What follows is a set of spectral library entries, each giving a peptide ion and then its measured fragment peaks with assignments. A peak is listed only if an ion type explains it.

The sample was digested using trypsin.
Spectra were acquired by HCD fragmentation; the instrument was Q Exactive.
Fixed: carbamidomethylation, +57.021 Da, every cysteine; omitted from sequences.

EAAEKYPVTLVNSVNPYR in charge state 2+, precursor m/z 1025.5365
175.119 : 4 [y1+]
201.087 : 8 [b2+]
240.134 : 8 [int(EK-H2O)]
254.113 : 3 [b3-H2O+]
258.145 : 4 [int(EK)]
272.124 : 6 [b3+]
311.171 : 1 [int(VNP)]
329.181 : 3 [int(AEK)]
373.172 : 2 [a4+]
383.155 : 4 [b4-H2O+]
401.166 : 14 [b4+]
421.206 : 2 [int(EKY)]
435.235 : 4 [y3+]
474.236 : 1 [int(VNPY)]
492.245 : 2 [int(AEKY)]
511.248 : 3 [b5-H2O+]
529.261 : 9 [b5+]
549.278 : 3 [y4+]
664.328 : 5 [a6+]
674.313 : 21 [b6-H2O+]
679.872 : 1 [y12++]
692.324 : 45 [b6+]
735.378 : 2 [y6+]
761.405 : 2 [y13++]
789.377 : 1 [b7+]
825.452 : 7 [y14++]
849.420 : 6 [y7+]
888.447 : 3 [b8+]
889.978 : 3 [y15++]
925.487 : 2 [y16++]
948.488 : 7 [y8+]
961.007 : 2 [y17++]
989.488 : 1 [b9+]
1016.527 : 17 [precursor-H2O++]
1061.573 : 5 [y9+]
1102.582 : 2 [b10+]
1162.620 : 8 [y10+]
1201.648 : 2 [b11+]
1261.685 : 3 [y11+]
1358.742 : 100 [y12+]
1521.803 : 31 [y13+]
1615.836 : 2 [b15+]
1649.904 : 3 [y14+]
Certainty: 99%

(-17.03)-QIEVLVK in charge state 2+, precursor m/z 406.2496
72.081 : 36 [Imm-V]
84.045 : 14 [a1+]
84.081 : 16 [Imm-K-NH3]
86.097 : 100 [Imm-L/I]
101.071 : 1 [Imm-Q]
102.055 : 23 [Imm-E]
129.102 : 18 [y1-H2O+]
130.086 : 18 [y1-NH3+]
147.113 : 48 [y1+]
185.165 : 8 [int(VL-CO)]
197.128 : 74 [a2+]
201.123 : 4 [int(EV-CO)]
213.160 : 7 [int(VL)]
225.123 : 18 [b2+]
228.171 : 2 [y2-H2O+]
229.117 : 7 [int(EV)]
243.133 : 1 [int(IE)]
246.181 : 30 [y2+]
324.192 : 4 [int(IEV-H2O)]
342.201 : 7 [int(IEV)]
354.166 : 23 [b3+]
359.265 : 32 [y3+]
425.237 : 4 [a4+]
435.224 : 1 [b4-H2O+]
453.233 : 9 [b4+]
458.333 : 15 [y4+]
569.368 : 9 [y5-H2O+]
587.376 : 14 [y5+]
Certainty: 99%

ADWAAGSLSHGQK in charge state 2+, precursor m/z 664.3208
101.071 : 17 [Imm-Q]
110.072 : 10 [Imm-H]
129.102 : 40 [y1-H2O+]
130.086 : 12 [y1-NH3+]
143.082 : 4 [int(AA)]
147.113 : 21 [y1+]
159.078 : 8 [a2+]
159.092 : 100 [Imm-W]
173.128 : 14 [int(SL-CO)]
187.071 : 12 [b2+]
200.103 : 13 [int(AAG)]
201.124 : 18 [int(SL)]
216.098 : 16 [int(AGS)]
230.128 : 5 [int(WA-CO)]
258.123 : 14 [int(WA)]
332.192 : 14 [y3+]
355.139 : 12 [b3-H2O+]
373.150 : 60 [b3+]
407.213 : 4 [y8++]
416.191 : 11 [a4+]
442.733 : 5 [y9++]
444.187 : 34 [b4+]
469.251 : 11 [y4+]
515.227 : 19 [b5+]
556.285 : 22 [y5+]
562.779 : 14 [y11-NH3++]
571.291 : 23 [y11++]
620.289 : 5 [y12-NH3++]
669.371 : 10 [y6+]
756.396 : 19 [y7+]
813.420 : 91 [y8+]
884.459 : 93 [y9+]
955.495 : 54 [y10+]
978.449 : 30 [b10-H2O+]
Certainty: 99%

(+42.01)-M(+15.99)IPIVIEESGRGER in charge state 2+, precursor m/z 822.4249
175.119 : 5 [y1+]
190.053 : 6 [b1+]
303.138 : 1 [b2+]
310.212 : 1 [int(PIV)]
361.182 : 1 [y3+]
661.335 : 1 [y6+]
662.845 : 3 [y12-NH3++]
671.359 : 8 [y12++]
719.382 : 1 [y13-NH3++]
727.900 : 2 [y13++]
790.425 : 100 [precursor-CH4SO++]
813.418 : 4 [precursor-H2O++]
1015.481 : 2 [y9-NH3+]
1032.505 : 1 [y9+]
1114.550 : 2 [y10-NH3+]
1131.568 : 1 [y10+]
1324.690 : 2 [y12-NH3+]
1341.703 : 2 [y12+]
Certainty: 99%

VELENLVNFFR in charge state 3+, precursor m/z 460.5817
102.055 : 3 [Imm-E]
120.081 : 19 [Imm-F]
158.092 : 3 [y1-NH3+]
175.119 : 19 [y1+]
201.123 : 11 [a2+]
214.118 : 2 [int(VN)]
215.139 : 3 [int(EL-CO)]
225.123 : 2 [int(EL-H2O)]
229.118 : 12 [b2+]
243.132 : 4 [int(EL)]
244.091 : 2 [int(EN)]
305.161 : 6 [y2-NH3+]
322.186 : 9 [y2+]
342.201 : 4 [b3+]
357.176 : 15 [int(LEN)]
456.242 : 3 [int(ENLV)]
469.252 : 13 [y3+]
471.247 : 2 [b4+]
557.292 : 3 [a5+]
566.271 : 16 [y4-NH3+]
568.265 : 4 [b5-NH3+]
583.298 : 100 [y4+]
585.286 : 24 [b5+]
682.369 : 19 [y5+]
698.370 : 14 [b6+]
Certainty: 99%